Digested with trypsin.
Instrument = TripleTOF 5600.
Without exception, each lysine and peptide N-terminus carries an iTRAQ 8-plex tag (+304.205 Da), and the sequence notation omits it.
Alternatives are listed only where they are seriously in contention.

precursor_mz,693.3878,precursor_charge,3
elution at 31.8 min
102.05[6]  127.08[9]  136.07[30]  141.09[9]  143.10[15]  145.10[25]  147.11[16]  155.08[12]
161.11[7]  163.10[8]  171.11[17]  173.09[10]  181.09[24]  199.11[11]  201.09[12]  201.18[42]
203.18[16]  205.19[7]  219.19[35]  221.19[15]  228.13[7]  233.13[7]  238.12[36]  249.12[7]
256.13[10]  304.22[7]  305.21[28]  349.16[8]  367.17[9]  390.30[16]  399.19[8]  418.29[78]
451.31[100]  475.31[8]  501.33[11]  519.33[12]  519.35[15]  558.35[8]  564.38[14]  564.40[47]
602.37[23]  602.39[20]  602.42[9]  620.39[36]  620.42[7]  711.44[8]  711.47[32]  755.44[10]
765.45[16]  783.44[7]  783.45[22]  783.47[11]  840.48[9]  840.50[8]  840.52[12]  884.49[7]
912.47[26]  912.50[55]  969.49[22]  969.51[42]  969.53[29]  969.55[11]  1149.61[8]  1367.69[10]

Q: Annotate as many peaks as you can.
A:
451.31 y1
564.40 y2
711.47 y3
840.52 y4
418.29 b1
620.39 b3
783.45 b4
912.50 b5
969.51 b6
1367.69 b10
501.33 b2-H2O
602.39 b3-H2O
765.45 b4-H2O
1149.61 b8-H2O
390.30 a1
884.49 a5
171.11 int(PT-CO)
173.09 int(TA)
181.09 int(PT-H2O)
199.11 int(PT)
201.09 int(AE)
238.12 int(GPT-H2O)
256.13 int(GPT)
399.19 int(PTAE)
136.07 imm Y
305.21 intact tag

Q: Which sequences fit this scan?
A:
1. ITTYEGPTAEFLK | 0.99

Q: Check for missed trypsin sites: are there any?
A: Count: 0.

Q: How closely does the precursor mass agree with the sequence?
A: From the calculated m/z, 693.3925, an error of -6.8 ppm follows.

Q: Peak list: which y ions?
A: y1, y2, y3 and y4.